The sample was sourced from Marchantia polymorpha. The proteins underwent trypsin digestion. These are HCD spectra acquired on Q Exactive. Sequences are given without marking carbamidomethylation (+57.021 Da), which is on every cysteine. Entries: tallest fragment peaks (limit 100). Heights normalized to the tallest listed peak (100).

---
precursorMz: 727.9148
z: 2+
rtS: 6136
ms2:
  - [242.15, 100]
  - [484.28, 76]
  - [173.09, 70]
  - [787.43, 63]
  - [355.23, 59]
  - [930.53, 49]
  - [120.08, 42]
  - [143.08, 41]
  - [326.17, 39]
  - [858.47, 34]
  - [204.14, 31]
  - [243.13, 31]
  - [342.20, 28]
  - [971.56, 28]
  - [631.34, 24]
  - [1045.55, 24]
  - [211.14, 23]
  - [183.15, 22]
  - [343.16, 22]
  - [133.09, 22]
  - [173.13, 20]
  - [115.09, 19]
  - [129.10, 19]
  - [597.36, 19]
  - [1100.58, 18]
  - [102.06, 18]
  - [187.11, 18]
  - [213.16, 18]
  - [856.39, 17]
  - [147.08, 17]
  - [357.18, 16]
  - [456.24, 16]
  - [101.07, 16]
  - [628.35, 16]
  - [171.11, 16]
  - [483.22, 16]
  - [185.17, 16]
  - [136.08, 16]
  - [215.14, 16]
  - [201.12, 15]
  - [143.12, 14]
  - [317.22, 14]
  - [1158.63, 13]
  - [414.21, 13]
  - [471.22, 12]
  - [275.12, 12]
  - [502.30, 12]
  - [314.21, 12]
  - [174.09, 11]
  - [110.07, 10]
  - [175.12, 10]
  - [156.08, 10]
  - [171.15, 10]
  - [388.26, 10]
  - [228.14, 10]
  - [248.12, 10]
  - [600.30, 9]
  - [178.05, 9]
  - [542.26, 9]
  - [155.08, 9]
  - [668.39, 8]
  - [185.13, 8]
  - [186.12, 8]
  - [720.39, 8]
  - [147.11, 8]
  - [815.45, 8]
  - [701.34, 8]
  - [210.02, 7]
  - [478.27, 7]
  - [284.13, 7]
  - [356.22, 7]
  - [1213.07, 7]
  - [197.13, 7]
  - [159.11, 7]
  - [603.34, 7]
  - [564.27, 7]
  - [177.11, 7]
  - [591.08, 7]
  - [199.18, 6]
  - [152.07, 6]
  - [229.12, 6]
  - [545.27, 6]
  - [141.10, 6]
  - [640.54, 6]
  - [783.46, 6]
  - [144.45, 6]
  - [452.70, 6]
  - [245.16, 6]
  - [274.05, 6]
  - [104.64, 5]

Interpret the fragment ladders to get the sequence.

A precursor at m/z 727.9148 with charge 2+ means a neutral mass of 1453.815 Da.

y ladder (C-terminus first), start = water + proton (19.018):
y1 147.11: +128.09 = K
y2 204.14: +57.03 = G
y3 317.22: +113.08 = L/I
y4 388.26: +71.04 = A
y5 502.30: +114.04 = N
y6 631.34: +129.04 = E
y ion 787.43: +156.09 = a mass that would fit R, or G + V
y ion 858.47: +71.04 = A
y ion 971.56: +113.09 = L/I
From the end of the y ladder to the whole peptide (MH+): 483.26 = a gap of unknown composition

From the N-terminus, the b series, with one proton (1.007) as its origin:
b ion 143.08: +142.07 = tentatively A + A
b ion 242.15: +99.07 = V
b ion 355.23: +113.08 = L/I
b ion 484.28: +129.05 = E
b ion 597.36: +113.08 = L/I
b ion 668.39: +71.03 = A

Reading, N- to C-terminus: [gap 142.07]VLELA[gap 156.09]ENALGK (unresolved stretches are given as masses). Mass does not tell L from I, so L stands for either.

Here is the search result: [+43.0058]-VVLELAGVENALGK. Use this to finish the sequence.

[+43.0058]-V accounts for the 142.07 gap (calc. 142.074).
GV accounts for the 156.09 gap (calc. 156.090).
Peptide mass: 1453.814 Da (calculated).

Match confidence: very likely
Peak identities: y_1 (147.11), y_2 (204.14), y_3 (317.22), y_4 (388.26), y_5 (502.30), y_6 (631.34), y_8 (787.43), y_9 (858.47), y_10 (971.56), b_1 (143.08), b_2 (242.15), b_3 (355.23), b_4 (484.28), b_5 (597.36), b_6 (668.39), y_1-H2O (129.10), y_2-H2O (186.12), y_2-NH3 (187.11), a_1 (115.09), int(AGV) (228.14), int(VLE) (342.20), int(VEN) (343.16), immonium E (102.06)